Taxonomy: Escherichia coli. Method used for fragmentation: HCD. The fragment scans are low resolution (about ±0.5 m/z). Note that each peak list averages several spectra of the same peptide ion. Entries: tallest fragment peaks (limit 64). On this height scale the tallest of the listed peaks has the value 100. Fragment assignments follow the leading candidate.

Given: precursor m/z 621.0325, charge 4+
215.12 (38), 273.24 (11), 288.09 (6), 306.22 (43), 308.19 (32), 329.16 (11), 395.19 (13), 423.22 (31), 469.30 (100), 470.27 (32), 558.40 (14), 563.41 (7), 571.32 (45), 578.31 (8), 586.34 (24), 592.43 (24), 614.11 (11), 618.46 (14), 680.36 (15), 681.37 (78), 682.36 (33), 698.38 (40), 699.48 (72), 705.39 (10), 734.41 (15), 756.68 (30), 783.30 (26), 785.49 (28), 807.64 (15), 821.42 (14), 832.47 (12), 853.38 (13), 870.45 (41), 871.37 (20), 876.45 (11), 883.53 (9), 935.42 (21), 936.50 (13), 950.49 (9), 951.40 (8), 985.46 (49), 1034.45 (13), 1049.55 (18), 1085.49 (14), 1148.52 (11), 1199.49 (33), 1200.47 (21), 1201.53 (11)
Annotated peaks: 306.22 = y2; 469.30 = y3; 698.38 = y5; 870.45 = y7; 985.46 = y8; 1199.49 = y10; 756.68 = y19 3+; 215.12 = b2; 699.48 = b12 2+; 288.09 = y2-H2O; 680.36 = y5-H2O; 681.37 = y5-NH3; 853.38 = y7-NH3; 883.53 = b16-H2O 2+; 470.27 = y3 isotope; 682.36 = y5-NH3 isotope; 871.37 = y7 isotope; 1200.47 = y10 isotope
Peptide: VDGL[+6.0201]HYFSDNKDVDGDQTYMR (90%)
Modified residues: a heavy SILAC label on L4
Calculated mass: 2480.1010 Da
Share of listed intensity explained: 58%
Protein match: Outer membrane porin C (ompC, P06996)
Residues: 38-58
Organism: Escherichia coli